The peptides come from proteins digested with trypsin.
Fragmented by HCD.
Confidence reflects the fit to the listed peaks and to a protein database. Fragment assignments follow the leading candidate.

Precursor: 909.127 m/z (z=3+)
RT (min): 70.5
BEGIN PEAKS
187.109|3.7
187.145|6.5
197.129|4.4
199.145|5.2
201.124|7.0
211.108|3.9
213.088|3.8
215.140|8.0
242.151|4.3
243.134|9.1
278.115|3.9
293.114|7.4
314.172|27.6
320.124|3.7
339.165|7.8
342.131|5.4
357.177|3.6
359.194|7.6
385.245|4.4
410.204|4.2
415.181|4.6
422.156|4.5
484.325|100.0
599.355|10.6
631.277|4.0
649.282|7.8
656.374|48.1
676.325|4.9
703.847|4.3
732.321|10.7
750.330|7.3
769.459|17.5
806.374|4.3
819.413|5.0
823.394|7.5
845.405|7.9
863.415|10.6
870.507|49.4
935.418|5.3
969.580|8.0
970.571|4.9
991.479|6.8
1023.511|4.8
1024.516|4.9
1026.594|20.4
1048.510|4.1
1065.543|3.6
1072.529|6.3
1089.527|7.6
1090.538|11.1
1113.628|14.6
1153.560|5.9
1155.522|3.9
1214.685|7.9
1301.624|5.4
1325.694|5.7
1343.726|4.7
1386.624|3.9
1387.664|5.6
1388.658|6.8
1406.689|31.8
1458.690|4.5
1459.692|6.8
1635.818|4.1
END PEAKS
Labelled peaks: 197.129 = int. PV, 201.124 = int. VT, 213.088 = int. DP, 215.140 = a2, 242.151 = int. IQ, 243.134 = b2, 293.114 = int. YE, 415.181 = b4, 422.156 = int. YEE, 484.325 = y4, 599.355 = y5, 631.277 = b6-H2O, 649.282 = b6, 656.374 = y6, 732.321 = b7-H2O, 750.330 = b7, 769.459 = y7, 845.405 = b8-H2O, 863.415 = b8, 870.507 = y8, 969.580 = y9, 991.479 = b9, 1026.594 = y10, 1065.543 = y20-H2O^2, 1072.529 = b10-H2O, 1090.538 = b10, 1113.628 = y11, 1214.685 = y12, 1325.694 = y13-H2O, 1343.726 = y13, 1635.818 = y15
Candidate: LEGDYATIQVYEETSGVTIGDPVLR
Probability correct: 0.99
Not ruled out: none
Theoretical neutral mass: 2724.3494 Da
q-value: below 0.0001
Residues the ladder does not order: L1-E2, G3-D4, Y5-A6, Y11-E12, P22-R25